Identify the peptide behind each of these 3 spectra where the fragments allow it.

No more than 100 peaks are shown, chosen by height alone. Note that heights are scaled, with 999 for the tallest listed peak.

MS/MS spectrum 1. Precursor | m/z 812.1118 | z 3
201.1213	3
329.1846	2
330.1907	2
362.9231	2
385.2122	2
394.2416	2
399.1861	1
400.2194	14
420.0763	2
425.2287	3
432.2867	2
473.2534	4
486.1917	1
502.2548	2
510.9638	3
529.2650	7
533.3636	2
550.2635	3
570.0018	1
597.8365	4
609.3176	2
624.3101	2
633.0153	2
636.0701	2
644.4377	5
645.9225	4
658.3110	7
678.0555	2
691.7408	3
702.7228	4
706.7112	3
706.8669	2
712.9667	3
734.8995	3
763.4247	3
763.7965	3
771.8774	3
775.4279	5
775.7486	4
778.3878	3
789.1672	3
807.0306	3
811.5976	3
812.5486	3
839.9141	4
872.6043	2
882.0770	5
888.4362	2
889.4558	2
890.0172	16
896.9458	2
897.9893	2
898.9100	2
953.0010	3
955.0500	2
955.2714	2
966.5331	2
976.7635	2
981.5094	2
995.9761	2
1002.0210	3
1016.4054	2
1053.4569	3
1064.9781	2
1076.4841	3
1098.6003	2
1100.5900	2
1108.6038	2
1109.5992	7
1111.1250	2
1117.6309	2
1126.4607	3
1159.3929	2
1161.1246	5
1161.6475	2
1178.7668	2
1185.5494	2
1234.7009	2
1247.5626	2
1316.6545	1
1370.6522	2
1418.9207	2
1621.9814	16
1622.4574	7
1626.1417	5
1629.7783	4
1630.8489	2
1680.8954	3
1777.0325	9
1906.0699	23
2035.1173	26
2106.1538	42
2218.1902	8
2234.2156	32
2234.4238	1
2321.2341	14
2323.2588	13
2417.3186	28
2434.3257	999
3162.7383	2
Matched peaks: 201.1213: b(2); 329.1846: b(3); 400.2194: b(4); 432.2867: y(3); 529.2650: b(5); 644.4377: y(5); 658.3110: b(6); 702.7228: y(18)^3+; 1002.0210: b(18)^2+; 1108.6038: y(19)-H2O^2+; 1126.4607: b(10)-H2O; 1161.1246: y(20)^2+; 1370.6522: b(12); 1418.9207: y(12); 1777.0325: y(15); 1906.0699: y(16); 2035.1173: y(17); 2106.1538: y(18); 2234.2156: y(19); 2321.2341: y(20); 2434.3257: precursor
Top candidate: ISQAEEDDQQLLGHLLLVAK(hib)K
Confidence: 0.35
Alternative assignments: n/a
Neutral mass: 2433.314 Da

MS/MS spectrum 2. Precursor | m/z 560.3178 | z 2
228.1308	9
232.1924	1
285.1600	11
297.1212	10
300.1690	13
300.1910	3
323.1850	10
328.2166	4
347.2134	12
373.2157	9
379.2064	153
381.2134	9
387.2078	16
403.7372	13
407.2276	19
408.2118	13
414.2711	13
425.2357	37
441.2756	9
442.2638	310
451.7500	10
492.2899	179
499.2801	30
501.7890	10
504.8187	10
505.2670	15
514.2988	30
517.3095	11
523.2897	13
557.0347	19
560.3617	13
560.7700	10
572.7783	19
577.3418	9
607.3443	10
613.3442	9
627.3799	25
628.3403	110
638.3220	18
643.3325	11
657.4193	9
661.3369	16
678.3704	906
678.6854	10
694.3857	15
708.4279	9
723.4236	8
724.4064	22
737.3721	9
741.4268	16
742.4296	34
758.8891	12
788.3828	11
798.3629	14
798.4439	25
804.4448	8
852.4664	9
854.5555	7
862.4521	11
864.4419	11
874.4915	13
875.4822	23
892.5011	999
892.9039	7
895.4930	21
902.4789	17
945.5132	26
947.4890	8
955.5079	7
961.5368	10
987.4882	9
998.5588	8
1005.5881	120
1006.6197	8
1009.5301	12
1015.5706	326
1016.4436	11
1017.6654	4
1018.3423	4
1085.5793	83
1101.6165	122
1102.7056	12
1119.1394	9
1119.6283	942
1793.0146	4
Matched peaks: 228.1308: b(2); 300.1690: internal WL; 379.2064: y(3); 414.2711: a(3); 425.2357: b(3)-NH3; 442.2638: b(3); 492.2899: y(4); 514.2988: internal LK(hib)W; 627.3799: internal LK(hib)WL; 628.3403: b(4); 661.3369: y(5)-NH3; 678.3704: y(5); 723.4236: b(5)-H2O; 724.4064: b(5)-NH3; 741.4268: b(5); 798.4439: b(6); 875.4822: y(6)-NH3; 892.5011: y(6); 945.5132: b(7); 1005.5881: y(7); 1119.6283: precursor
Top candidate: NLK(hib)WLGFR
Confidence: 0.90
Alternative assignments: n/a
Chemical formula: C54H82N14O12
Backbone bonds with an ion: 7 of 7
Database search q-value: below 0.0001
Neutral mass: 1118.621 Da

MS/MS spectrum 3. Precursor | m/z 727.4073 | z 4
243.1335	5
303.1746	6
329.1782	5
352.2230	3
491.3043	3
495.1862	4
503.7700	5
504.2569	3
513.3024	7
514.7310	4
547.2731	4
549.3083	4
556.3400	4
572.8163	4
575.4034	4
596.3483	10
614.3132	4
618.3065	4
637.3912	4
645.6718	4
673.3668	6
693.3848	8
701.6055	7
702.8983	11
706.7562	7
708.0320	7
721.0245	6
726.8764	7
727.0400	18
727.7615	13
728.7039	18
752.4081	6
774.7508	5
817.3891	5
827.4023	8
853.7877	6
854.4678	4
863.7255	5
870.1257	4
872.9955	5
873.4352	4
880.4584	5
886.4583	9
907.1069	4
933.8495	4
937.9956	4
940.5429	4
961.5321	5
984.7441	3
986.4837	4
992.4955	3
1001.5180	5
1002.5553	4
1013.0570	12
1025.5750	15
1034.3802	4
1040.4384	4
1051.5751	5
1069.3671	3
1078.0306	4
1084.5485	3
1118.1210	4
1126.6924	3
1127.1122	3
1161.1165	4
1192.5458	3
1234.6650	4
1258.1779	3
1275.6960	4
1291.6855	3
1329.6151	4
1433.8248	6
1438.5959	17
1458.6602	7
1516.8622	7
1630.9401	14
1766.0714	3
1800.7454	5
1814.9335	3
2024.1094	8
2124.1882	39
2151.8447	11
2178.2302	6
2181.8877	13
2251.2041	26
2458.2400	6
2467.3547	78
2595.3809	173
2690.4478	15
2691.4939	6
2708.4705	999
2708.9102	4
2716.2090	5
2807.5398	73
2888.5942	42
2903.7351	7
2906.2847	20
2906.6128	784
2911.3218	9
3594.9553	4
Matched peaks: 243.1335: internal LE; 572.8163: y(10)-H2O^2+; 596.3483: y(5); 637.3912: b(5)-H2O; 693.3848: y(12)-H2O^2+; 872.9955: b(14)^2+; 1002.5553: b(8)-H2O; 1025.5750: y(9); 1516.8622: y(13); 2024.1094: y(17); 2595.3809: y(21); 2690.4478: y(22)-H2O; 2708.4705: y(22); 2807.5398: y(23); 2906.6128: precursor
Top candidate: VVLEK(hib)EVHEQLLQLHSTQLQLHAK
Confidence: 0.35
Alternative assignments: n/a
Neutral mass: 2905.600 Da

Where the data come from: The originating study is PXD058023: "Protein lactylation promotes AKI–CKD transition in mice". Organism: Mus musculus. The study asks whether protein lactylation drives the transition from acute kidney injury to chronic kidney disease in mice. Severe and moderate ischemic AKI models (35 or 25 min bilateral renal ischemia) were compared, and the lactylome of kidney tissue was profiled over time after injury. The digest was prepared with trypsin. Mass spectrometer: timsTOF Pro. The peak lists were processed by MaxQuant, which moves fragments of known charge to their 1+ m/z.